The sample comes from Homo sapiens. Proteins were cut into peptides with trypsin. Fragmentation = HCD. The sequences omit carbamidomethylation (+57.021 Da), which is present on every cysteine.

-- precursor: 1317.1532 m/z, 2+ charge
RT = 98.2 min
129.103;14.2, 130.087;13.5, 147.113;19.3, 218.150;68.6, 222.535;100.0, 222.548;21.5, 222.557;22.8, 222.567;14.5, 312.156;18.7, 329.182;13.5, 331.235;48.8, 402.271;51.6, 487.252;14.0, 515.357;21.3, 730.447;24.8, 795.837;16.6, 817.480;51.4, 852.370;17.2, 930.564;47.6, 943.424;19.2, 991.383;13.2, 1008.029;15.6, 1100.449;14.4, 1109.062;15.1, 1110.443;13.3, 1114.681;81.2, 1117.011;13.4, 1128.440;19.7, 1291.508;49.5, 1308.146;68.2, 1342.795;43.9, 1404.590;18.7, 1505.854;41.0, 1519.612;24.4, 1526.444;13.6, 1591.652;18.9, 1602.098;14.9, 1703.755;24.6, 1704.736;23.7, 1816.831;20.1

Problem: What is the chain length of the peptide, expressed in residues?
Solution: Residues: 24.

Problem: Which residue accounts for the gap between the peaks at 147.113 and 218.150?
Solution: It works out to 71.037, which fits alanine (A) (residue mass 71.037).

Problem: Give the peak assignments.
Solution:
147.113	y1 +K
218.150	y2 +A
331.235	y3 +L
402.271	y4 +A
515.357	y5 +L
730.447	y7 +SQ
817.480	y8 +S
930.564	y9 +L
1114.681	y11 +AL
1342.795	y13 +LD
1505.854	y14 +Y
1008.029	y18^2+
1109.062	y20^2+ +SD
991.383	b9
1128.440	b10 +H
1291.508	b11 +Y
1404.590	b12 +L
1519.612	b13 +D
795.837	b14^2+ +A
1703.755	b15 +L
852.370	b15^2+
1816.831	b16 +L
129.103	y1-18
130.087	y1-17
312.156	b3-18
1110.443	b10-18
943.424	b17-18^2+
1100.449	a10
1308.146	p-18^2+
329.182	SQL internal

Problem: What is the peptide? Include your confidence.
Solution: ESLSSDEQDHYLDALLSSQLALAK
Confidence: very high, 99%
Runners-up: n/a

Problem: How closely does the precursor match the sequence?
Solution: Since the calculated m/z is 1317.1507, the error works out to +1.9 ppm.

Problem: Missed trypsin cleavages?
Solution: No missed cleavages.

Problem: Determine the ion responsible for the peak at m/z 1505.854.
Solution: m/z 1505.854 is due to y14, that is, the last 14 residues (YLDALLSSQLALAK), charge 1+.

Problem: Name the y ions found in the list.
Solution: y1, y2, y3, y4, y5, y7, y8, y9, y11, y13, y14, y18 and y20.